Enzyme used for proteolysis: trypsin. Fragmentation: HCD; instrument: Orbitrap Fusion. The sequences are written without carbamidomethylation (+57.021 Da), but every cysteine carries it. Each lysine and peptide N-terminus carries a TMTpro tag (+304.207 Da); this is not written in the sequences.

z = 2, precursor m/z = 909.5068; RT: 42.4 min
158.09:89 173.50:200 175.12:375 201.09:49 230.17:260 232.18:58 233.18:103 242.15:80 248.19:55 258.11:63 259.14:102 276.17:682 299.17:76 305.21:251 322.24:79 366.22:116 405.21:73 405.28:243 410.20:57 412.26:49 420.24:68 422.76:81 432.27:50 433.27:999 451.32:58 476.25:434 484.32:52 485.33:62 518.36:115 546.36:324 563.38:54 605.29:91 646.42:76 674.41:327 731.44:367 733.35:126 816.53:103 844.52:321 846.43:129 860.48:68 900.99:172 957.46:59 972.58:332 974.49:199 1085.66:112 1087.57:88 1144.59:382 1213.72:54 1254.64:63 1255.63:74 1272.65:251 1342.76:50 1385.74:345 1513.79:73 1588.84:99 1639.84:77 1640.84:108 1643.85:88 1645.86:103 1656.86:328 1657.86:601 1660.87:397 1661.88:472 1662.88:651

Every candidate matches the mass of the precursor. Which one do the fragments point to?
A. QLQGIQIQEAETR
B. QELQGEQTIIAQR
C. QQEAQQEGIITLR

A, which is QLQGIQIQEAETR. Tally of matched b and y ions: 21 for A, 4 for B and 3 for C.

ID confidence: 0.99
Fragment matches: 158.09 = y_1-NH3+ | 175.12 = y_1+ | 201.09 = EA internal | 242.15 = LQ internal | 258.11 = QE internal | 259.14 = y_2-NH3+ | 276.17 = y_2+ | 299.17 = LQG internal | 305.21 = intact tag | 405.21 = y_3+ | 405.28 = a_1+ | 412.26 = LQGI internal | 433.27 = b_1+ | 476.25 = y_4+ | 518.36 = a_2+ | 546.36 = b_2+ | 605.29 = y_5+ | 646.42 = a_3+ | 674.41 = b_3+ | 731.44 = b_4+ | 733.35 = y_6+ | 816.53 = a_5+ | 844.52 = b_5+ | 846.43 = y_7+ | 900.99 = precursor-NH3++ | 957.46 = y_8-NH3+ | 972.58 = b_6+ | 974.49 = y_8+ | 1085.66 = b_7+ | 1087.57 = y_9+ | 1144.59 = y_10+ | 1213.72 = b_8+ | 1254.64 = y_11-H2O+ | 1255.63 = y_11-NH3+ | 1272.65 = y_11+ | 1342.76 = b_9+ | 1385.74 = y_12+